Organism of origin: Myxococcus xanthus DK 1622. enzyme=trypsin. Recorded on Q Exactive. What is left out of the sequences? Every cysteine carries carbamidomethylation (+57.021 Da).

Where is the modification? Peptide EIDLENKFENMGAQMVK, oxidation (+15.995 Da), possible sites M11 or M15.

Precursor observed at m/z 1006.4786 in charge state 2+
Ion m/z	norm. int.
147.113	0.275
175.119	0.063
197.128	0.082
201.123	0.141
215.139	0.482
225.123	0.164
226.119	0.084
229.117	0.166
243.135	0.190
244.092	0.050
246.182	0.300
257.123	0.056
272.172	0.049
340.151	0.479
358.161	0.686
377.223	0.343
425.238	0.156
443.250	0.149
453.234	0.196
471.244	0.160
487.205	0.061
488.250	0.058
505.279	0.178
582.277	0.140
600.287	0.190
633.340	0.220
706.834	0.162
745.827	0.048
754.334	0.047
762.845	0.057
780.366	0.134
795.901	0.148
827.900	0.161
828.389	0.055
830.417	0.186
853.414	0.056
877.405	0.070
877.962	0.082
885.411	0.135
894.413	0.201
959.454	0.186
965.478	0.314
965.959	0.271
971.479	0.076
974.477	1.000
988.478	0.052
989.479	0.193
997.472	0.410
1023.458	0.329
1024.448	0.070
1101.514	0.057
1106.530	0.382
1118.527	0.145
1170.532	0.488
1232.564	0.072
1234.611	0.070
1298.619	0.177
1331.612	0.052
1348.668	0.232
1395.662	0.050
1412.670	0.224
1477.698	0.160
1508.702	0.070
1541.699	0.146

For y3 at 377.223, y4 at 505.279 and y6 at 633.340, M11 gives a match and placement on M15 gives none. The modification resides on M11; written in full, EIDLENKFENM[Oxidation]GAQMVK.

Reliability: 99%
Assigned peaks: 147.11 is y1, 246.18 is y2, 377.22 is y3, 505.28 is y4, 633.34 is y6, 780.37 is y7, 894.41 is y8, 1023.46 is y9, 1170.53 is y10, 1298.62 is y11, 1412.67 is y12, 706.83 is y12^2, 1541.70 is y13, 827.90 is y14^2, 885.41 is y15^2, 243.14 is b2, 358.16 is b3, 471.24 is b4, 600.29 is b5, 989.48 is b8, 1118.53 is b9, 1232.56 is b10, 754.33 is b13^2, 488.25 is y4-NH3, 830.42 is y8-CH4SO, 877.41 is y8-NH3, 959.45 is y9-CH4SO, 1106.53 is y10-CH4SO, 1348.67 is y12-CH4SO, 1395.66 is y12-NH3, 1477.70 is y13-CH4SO, 762.85 is y13-NH3^2, 795.90 is y14-CH4SO^2, 853.41 is y15-CH4SO^2, 225.12 is b2-H2O, 340.15 is b3-H2O, 453.23 is b4-H2O, 582.28 is b5-H2O, 971.48 is b8-H2O, 1101.51 is b9-NH3, 745.83 is b13-NH3^2, 215.14 is a2, 443.25 is a4, 974.48 is p-CH4SO^2, 997.47 is p-H2O^2, 201.12 is internal ID-CO, 229.12 is internal ID, 244.09 is internal EN, 257.12 is internal GAQ